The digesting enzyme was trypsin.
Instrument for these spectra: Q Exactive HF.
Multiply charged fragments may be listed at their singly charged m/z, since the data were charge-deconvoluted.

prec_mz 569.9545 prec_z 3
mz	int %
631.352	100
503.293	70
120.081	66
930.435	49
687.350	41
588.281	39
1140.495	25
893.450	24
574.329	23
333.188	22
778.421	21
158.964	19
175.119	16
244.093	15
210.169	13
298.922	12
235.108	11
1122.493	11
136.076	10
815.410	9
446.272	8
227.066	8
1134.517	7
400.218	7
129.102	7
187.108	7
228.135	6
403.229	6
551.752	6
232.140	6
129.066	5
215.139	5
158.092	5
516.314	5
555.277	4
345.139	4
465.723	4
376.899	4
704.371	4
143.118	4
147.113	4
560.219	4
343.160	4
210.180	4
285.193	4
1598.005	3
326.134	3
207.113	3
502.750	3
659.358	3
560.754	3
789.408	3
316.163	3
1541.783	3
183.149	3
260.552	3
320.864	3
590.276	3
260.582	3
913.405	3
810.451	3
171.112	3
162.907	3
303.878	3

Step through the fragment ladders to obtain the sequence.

Precursor at m/z 569.9545 and 3+, hence neutral mass 1706.842 Da.

y series (read from the C-terminus; start 19.018, water plus a proton):
y1 175.119: +156.101 = R
y2 232.140: +57.021 = G
y3 333.188: +101.048 = T
y4 446.272: +113.084 = L/I
y5 503.293: +57.021 = G
y6 574.329: +71.036 = A
y7 631.352: +57.023 = G
y8 778.421: +147.069 = F
y9 893.450: +115.029 = D
Whole peptide (MH+) minus the last y ion: 814.40 = unidentified residues

b-ion ladder, read starting at the N-terminus, from a single proton (1.007):
b ion 285.193: +284.186 = a gap consistent with K + R
b ion 400.218: +115.025 = D
b ion 588.281: +188.063 = a gap consistent with G + M, or S + T
b ion 687.350: +99.069 = V
b ion 815.410: +128.060 = Q
b ion 930.435: +115.025 = D
b ion 1134.517: +204.082 = a gap consistent with F + G

So far the sequence reads <gap 284.186>D<gap 188.063>VQDFGAGLTGR, with masses in place of the unread parts. Mass does not tell L from I, so L stands for either.

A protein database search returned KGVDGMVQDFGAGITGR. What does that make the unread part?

KGV accounts for the 284.186 gap (calc. 284.185).
GM accounts for the 188.063 gap (calc. 188.062).
Calculated mass 1706.841 Da; observed 1706.842 Da.

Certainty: secure
Fragment assignments: 631.352 y7, 503.293 y5, 120.081 immonium F, 930.435 b9, 687.350 b7, 588.281 b6, 893.450 y9, 574.329 y6, 333.188 y3, 778.421 y8, 175.119 y1, 244.093 QD internal, 815.410 b8, 446.272 y4, 1134.517 b11, 400.218 b4, 228.135 VQ internal, 232.140 y2, 129.066 GA internal, 215.139 IT internal, 158.092 y1-NH3, 465.723 b9 2+, 143.118 GI-CO internal, 343.160 VQD internal, 285.193 b3, 659.358 a7, 316.163 y3-NH3, 913.405 b9-NH3, 171.112 GI internal